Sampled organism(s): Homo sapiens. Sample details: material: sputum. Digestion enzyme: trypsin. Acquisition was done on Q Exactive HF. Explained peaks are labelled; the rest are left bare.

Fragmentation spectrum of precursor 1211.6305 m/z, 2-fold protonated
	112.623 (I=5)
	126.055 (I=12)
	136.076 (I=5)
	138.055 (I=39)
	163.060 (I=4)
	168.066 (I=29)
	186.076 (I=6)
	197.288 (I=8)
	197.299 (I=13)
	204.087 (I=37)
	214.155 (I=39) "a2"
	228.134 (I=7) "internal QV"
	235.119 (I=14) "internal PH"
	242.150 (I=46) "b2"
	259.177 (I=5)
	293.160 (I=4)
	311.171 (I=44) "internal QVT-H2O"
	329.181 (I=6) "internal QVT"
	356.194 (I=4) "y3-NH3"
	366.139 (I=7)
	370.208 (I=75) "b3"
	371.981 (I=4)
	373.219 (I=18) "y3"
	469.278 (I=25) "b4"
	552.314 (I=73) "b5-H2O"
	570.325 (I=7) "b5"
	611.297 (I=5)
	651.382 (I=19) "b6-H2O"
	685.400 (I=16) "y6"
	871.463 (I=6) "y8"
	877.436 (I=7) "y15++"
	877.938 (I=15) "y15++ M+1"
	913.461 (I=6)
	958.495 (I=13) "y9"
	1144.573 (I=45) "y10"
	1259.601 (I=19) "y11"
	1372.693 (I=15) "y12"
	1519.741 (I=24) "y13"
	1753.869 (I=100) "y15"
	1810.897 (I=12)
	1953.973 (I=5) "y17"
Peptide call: [Carbamidomethyl]-ALQVTVPHFLDWSGEALQPTR (more likely than not, 75%)
Observed mass: 2421.246 Da